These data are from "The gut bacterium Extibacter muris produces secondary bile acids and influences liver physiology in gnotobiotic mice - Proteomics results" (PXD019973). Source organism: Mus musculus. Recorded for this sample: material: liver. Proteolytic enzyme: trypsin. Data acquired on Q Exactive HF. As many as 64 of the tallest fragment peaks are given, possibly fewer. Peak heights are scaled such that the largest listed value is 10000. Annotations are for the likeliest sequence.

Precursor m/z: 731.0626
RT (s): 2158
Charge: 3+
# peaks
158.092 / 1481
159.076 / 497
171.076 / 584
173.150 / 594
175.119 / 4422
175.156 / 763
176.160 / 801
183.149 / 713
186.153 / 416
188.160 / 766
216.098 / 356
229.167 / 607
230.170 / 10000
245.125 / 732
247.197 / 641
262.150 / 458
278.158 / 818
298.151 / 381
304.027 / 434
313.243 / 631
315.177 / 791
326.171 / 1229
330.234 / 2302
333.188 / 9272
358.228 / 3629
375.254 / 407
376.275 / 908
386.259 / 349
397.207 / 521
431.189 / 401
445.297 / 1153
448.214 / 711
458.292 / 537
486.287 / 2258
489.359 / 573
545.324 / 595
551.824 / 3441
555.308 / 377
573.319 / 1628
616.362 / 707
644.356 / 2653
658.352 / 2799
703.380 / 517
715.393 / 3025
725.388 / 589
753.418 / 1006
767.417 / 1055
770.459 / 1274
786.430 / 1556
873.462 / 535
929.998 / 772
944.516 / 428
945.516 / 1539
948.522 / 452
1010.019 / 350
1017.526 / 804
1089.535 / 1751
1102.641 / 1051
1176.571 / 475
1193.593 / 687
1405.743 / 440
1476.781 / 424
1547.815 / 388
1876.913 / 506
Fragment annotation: y1 (175.119), y2 (262.150), y3 (333.188), y4 (448.214), y6 (658.352), y8 (1102.641), y8^2+ (551.824), y11 (1405.743), y11^2+ (703.380), y12 (1476.781), y13 (1547.815), b1 (358.228), b2 (486.287), b3 (573.319), b4 (644.356), b5 (715.393), b6 (786.430), b7 (873.462), b9 (1089.535), b10 (1176.571), b11^2+ (767.417), b14^2+ (929.998), y1-17 (158.092), y2-17 (245.125), y3-18 (315.177), y4-17 (431.189), y4-17^2+ (216.098), b3-18 (555.308), a1 (330.234), a2 (458.292), a3 (545.324), a4 (616.362), parent-17^3+ (725.388), internal SA (159.076), internal PID (326.171), internal PIDA (397.207), internal SK(tmt) (445.297), intact tag (230.170)
Suggested sequence: (tmt)-QQSAAASTDSK(tmt)PIDASR, probability 0.99
Modifications: a TMT 6/10/11-plex tag on the N-terminus and a TMT 6/10/11-plex tag on K11
Formula: C85[13C]8H157N25[15N]2O33
Calculated mass: 2190.1646 Da
Backbone bonds with an ion: 14 of 16
Protein: Aminoacyl tRNA synthase complex-interacting multifunctional protein 1 (Aimp1, P31230)
Species: Mus musculus